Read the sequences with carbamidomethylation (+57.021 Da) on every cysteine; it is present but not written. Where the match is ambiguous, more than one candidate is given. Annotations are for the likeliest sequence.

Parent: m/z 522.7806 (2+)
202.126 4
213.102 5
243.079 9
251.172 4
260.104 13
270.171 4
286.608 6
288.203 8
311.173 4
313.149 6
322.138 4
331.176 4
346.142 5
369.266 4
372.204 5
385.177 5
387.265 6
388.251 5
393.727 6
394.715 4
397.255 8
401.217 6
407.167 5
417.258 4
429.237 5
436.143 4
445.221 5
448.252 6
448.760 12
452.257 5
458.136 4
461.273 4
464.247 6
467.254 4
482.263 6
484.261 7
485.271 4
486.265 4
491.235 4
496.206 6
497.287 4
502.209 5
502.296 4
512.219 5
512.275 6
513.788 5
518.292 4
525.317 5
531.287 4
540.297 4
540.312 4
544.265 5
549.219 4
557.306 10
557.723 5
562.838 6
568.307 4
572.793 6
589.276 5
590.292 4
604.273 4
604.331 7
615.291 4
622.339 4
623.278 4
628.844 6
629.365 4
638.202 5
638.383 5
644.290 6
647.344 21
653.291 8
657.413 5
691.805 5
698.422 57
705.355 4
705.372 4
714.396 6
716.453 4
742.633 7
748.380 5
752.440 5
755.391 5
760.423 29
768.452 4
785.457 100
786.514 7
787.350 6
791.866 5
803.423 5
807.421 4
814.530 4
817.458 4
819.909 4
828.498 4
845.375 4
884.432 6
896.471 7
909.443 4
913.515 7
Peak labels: y7 785.457, y6 698.422, b2 260.104, b2-NH3 243.079, y2 288.203, y8 913.515, y8-NH3 896.471, y8-H2O²⁺ 448.252, QSP internal 313.149, y3 387.265, y4-NH3 485.271, y4 502.296
Best candidate: MQSPVDVIR (prob. 0.99)
PTMs: none | Monoisotopic mass: 1043.5434 Da | Precursor mass error: +3.1 ppm | Matched intensity: 33% | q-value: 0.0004

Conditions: The study's record names Homo sapiens and Sus scrofa domesticus. Protein cleavage by trypsin. Acquisition instrument: Bruker Daltonics timsTOF series.